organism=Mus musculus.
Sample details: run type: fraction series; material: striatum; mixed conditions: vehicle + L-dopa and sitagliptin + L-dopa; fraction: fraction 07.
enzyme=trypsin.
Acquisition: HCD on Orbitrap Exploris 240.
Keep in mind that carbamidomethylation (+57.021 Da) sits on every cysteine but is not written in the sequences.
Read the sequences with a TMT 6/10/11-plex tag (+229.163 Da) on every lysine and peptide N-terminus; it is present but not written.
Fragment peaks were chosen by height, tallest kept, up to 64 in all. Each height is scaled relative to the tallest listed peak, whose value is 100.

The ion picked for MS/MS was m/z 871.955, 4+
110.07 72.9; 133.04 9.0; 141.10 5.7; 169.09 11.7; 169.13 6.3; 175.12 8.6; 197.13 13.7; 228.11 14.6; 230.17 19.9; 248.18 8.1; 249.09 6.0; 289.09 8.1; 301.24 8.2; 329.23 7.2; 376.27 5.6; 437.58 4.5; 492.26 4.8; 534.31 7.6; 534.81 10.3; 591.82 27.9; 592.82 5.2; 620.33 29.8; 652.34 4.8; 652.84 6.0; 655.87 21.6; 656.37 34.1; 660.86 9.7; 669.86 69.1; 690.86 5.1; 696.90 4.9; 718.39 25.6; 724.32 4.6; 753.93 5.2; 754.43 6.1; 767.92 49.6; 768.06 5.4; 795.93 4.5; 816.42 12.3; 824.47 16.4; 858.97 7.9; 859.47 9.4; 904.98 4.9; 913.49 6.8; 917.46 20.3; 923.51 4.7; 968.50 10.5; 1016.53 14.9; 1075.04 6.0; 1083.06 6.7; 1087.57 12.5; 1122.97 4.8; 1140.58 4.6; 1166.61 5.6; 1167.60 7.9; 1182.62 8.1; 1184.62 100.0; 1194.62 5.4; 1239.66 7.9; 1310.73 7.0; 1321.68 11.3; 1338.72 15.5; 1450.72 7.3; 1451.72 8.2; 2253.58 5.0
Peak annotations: 175.12: y1 +R | 816.42: y7 | 917.46: y8 +T | 1016.53: y9 +V | 1087.57: y10 +A | 1184.62: y11 +P | 592.82: y11^2+ | 1321.68: y12 +H | 1450.72: y13 +E | 329.23: b1 +V | 534.31: b5^2+ | 1182.62: b6 +D | 591.82: b6^2+ | 1239.66: b7 +G | 620.33: b7^2+ | 1338.72: b8 +V | 669.86: b8^2+ | 718.39: b9^2+ +P | 767.92: b10^2+ +V | 824.47: b11^2+ +I | 968.50: b13^2+ +CQ | 1166.61: y11-H2O | 1167.60: y11-NH3 | 652.34: y12-H2O^2+ | 660.86: b8-H2O^2+ | 301.24: a1 | 1310.73: a8 | 141.10: internal PA-CO | 169.09: internal PA | 169.13: internal VP-CO | 197.13: internal VP | 289.09: internal CQ | 110.07: imm. H | 133.04: imm. C(cam) | 230.17: tag ion | 652.84: y12-H2O^2+ isotope | 1451.72: y13 isotope
Candidate sequences:
* VHKEDDGVPVICQVEHPAVTGNLQTQR 0.99
Modified residues: only the fixed ones | Molecular formula: C144[13C]8H248N42[15N]2O47S | Monoisotopic mass: 3483.8298 Da | Explained intensity: 76% | Backbone bonds with an ion: 17 of 26 | Protein's organism: Mus musculus | Observed mass: 3483.791 Da | Order taken from the database: H2-D5, C12-Q13, G21-Q26